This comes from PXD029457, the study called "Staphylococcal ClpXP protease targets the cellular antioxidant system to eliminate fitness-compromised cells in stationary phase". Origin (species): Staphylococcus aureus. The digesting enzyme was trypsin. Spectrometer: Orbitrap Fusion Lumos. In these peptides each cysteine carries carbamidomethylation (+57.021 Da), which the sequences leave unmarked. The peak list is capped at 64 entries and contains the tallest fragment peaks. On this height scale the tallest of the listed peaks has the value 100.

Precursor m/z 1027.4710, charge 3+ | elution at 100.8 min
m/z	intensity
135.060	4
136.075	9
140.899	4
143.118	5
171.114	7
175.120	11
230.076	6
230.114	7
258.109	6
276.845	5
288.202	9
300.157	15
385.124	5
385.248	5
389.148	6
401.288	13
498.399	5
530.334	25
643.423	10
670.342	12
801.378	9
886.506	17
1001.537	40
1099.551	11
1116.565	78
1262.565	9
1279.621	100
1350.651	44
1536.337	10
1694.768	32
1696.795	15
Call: VAELQEMQETQVDNDAYDDNEIEIIR
Conf.: very high
Modified residues: none
Precursor mass error: -0.5 ppm
Cleavages seen: 15 of 25
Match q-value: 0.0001
Source protein: Ribosome hibernation promotion factor (hpf, Q99VM3)
Protein positions: 110-135
Protein's organism: Staphylococcus aureus
Measured neutral mass: 3079.391 Da
Order not fixed by the main ion series: V1-A2, L4-E6, Q8-V12, D13-D15, N20-E21
Assigned peaks: 1279.621 is y10 | 1116.565 is y9 | 1350.651 is y11 | 1001.537 is y8 | 1694.768 is y14 | 530.334 is y4 | 886.506 is y7 | 300.157 is b3 | 401.288 is y3 | 670.342 is b6 | 175.120 is y1 | 643.423 is y5 | 288.202 is y2 | 801.378 is b7 | 136.075 is immonium Y | 171.114 is b2 | 230.114 is internal-TQ | 389.148 is internal-QEM | 230.076 is internal-DN | 258.109 is internal-QE | 143.118 is a2